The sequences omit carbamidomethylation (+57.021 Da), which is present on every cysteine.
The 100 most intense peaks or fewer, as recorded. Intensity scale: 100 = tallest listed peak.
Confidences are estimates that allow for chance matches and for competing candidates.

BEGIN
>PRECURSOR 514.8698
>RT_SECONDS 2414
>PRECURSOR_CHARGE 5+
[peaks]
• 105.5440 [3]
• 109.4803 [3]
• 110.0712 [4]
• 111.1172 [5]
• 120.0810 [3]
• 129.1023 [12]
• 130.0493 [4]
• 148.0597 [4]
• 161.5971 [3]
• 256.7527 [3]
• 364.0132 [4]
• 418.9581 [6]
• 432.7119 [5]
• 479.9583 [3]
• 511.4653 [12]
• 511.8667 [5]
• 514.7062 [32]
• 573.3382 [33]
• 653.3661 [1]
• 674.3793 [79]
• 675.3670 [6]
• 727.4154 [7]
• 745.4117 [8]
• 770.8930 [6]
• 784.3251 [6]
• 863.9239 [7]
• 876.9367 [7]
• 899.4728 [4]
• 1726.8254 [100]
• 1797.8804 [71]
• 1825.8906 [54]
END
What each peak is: 1726.8254: b15, 674.3793: y6, 1825.8906: b16, 573.3382: y5, 511.4653: p-NH3⁵⁺, 745.4117: y7, 727.4154: y7-H2O, 863.9239: b15²⁺, 770.8930: b13²⁺, 148.0597: y1, 899.4728: y17-H2O²⁺, 130.0493: y1-H2O
Peptide call: SEERRPSPKESKEADVATVRLGE (90%)
Chemical formula: C106H180N34O40 | Calculated mass: 2569.3096 Da | Mass error: +1.2 ppm | Protein match: Secretogranin-1 (Chgb, P16014) | Taxon: Mus musculus | Measured neutral mass: 2569.313 Da | Order not shown by the fragments: S1-E13, A14-D15, V19-G22

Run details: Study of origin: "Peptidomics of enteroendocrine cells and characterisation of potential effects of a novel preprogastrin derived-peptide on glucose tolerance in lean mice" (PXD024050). Sample origin: Mus musculus. The peptides were not produced by a protease digestion step. Acquired on Q Exactive.